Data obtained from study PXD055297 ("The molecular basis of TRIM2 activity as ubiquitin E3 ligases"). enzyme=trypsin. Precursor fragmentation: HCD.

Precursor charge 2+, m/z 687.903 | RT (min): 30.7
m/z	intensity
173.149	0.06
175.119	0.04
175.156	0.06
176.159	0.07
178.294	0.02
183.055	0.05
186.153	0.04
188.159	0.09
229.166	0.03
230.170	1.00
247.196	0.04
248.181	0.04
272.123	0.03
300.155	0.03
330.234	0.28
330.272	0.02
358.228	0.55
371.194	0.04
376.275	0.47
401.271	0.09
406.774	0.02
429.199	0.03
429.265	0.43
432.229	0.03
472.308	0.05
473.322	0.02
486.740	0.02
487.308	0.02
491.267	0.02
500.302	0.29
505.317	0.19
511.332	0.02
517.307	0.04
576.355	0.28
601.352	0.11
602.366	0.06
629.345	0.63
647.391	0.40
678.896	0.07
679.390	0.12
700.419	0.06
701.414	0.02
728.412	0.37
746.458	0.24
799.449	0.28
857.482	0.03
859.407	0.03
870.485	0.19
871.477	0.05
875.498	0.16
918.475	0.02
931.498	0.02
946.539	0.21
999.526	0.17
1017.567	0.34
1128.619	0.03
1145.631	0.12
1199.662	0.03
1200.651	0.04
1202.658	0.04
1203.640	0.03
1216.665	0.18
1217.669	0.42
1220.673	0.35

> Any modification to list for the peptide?
Yes. Modification list: a TMT 6/10/11-plex tag on the N-terminus and a TMT 6/10/11-plex tag on K9.

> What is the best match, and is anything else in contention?
1. [TMT6plex]-QAAEVAAEK[TMT6plex] (confidence 99%)

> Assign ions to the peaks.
{"y1": 376.275, "y2": 505.317, "y3": 576.355, "y4": 647.391, "y5": 746.458, "y6": 875.498, "y7": 946.539, "y8": 1017.567, "b1": 358.228, "b2": 429.265, "b3": 500.302, "b4": 629.345, "b5": 728.412, "b6": 799.449, "b7": 870.485, "b8": 999.526, "y2-H2O": 487.308, "a1": 330.234, "a2": 401.271, "a3": 472.308, "a4": 601.352, "a5": 700.419, "precursor-H2O++": 678.896, "precursor-NH3++": 679.390, "int. AAE": 272.123, "int. AEV": 300.155, "int. AAEV": 371.194, "whole tag": 230.170}